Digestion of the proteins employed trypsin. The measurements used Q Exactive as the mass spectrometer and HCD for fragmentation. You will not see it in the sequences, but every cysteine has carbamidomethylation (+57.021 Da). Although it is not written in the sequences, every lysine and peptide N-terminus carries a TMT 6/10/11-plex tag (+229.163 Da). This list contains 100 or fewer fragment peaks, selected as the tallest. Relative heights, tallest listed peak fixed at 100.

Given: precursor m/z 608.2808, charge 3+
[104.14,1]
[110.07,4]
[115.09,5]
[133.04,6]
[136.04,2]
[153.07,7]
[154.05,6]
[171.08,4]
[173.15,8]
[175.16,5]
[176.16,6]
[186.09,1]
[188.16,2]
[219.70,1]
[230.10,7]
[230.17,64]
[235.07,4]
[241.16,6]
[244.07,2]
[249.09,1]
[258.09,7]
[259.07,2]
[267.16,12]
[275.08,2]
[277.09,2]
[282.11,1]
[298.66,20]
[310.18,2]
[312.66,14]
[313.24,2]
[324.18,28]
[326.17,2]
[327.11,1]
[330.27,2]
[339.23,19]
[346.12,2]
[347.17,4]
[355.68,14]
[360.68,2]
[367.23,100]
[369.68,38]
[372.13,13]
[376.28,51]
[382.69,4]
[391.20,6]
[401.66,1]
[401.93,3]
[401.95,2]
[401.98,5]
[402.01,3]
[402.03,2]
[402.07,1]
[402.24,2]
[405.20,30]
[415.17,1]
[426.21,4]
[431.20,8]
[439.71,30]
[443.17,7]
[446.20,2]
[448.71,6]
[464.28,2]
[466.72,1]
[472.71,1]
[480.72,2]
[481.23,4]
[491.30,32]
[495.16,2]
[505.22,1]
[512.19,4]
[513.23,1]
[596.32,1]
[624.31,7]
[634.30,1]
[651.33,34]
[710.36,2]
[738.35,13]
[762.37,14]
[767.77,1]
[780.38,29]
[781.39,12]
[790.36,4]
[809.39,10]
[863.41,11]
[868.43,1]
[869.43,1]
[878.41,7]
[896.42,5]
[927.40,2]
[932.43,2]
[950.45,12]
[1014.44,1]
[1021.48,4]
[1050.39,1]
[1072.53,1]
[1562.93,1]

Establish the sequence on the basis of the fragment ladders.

The precursor at m/z 608.2808, charge 3+, has a neutral mass of 1821.821 Da.

The y series goes from the C-terminus, and its starting value is water plus a proton (19.018):
y1 376.28: +357.26 = K(+229.16)
y2 491.30: +115.02 = D
y3 651.33: +160.03 = C(+57.02)
y4 780.38: +129.05 = E
y5 927.40: +147.02 = M(+15.99)
y6 1014.44: +87.04 = S
Beyond the last y ion, up to the whole peptide (MH+): 808.39 = an unresolved gap

b ions: N-terminus first, starting mass one proton (1.007):
b1 367.23: +366.22 = H with the terminal +229.16
b2 464.28: +97.05 = P
b3 624.31: +160.03 = C(+57.02)
b4 738.35: +114.04 = N
b5 809.39: +71.04 = A
b6 896.42: +87.03 = S

The match is HPCNASM(ox)ECDK (calculated mass 1821.821 Da).

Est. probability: 0.99
Ions assigned:
* 367.23 = b1+
* 230.17 = cleaved tag
* 376.28 = y1+
* 369.68 = b4++
* 651.33 = y3+
* 491.30 = y2+
* 439.71 = b6-H2O++
* 405.20 = b5++
* 780.38 = y4+
* 339.23 = a1+
* 762.37 = y4-H2O+
* 312.66 = b3++
* 738.35 = b4+
* 372.13 = internal-PCN
* 950.45 = y6-CH4SO+
* 863.41 = y5-CH4SO+
* 809.39 = b5+
* 258.09 = internal-PC
* 624.31 = b3+
* 443.17 = internal-PCNA
* 878.41 = b6-H2O+
* 230.10 = internal-PC-CO
* 448.71 = b6++
* 133.04 = immonium C(cam)
* 896.42 = b6+
* 235.07 = internal-SM(ox)
* 110.07 = immonium H
* 1021.48 = y7-CH4SO+
* 277.09 = internal-M(ox)E
* 464.28 = b2+
* 927.40 = y5+
* 360.68 = b4-H2O++
* 275.08 = internal-CN
* 710.36 = a4+
* 326.17 = y3++
* 259.07 = internal-M(ox)E-H2O
* 346.12 = internal-CNA
* 596.32 = a3+
* 634.30 = y3-NH3+
* 249.09 = internal-M(ox)E-CO
* 186.09 = internal-NA
* 1014.44 = y6+
* 513.23 = b7-H2O++
* 868.43 = a6+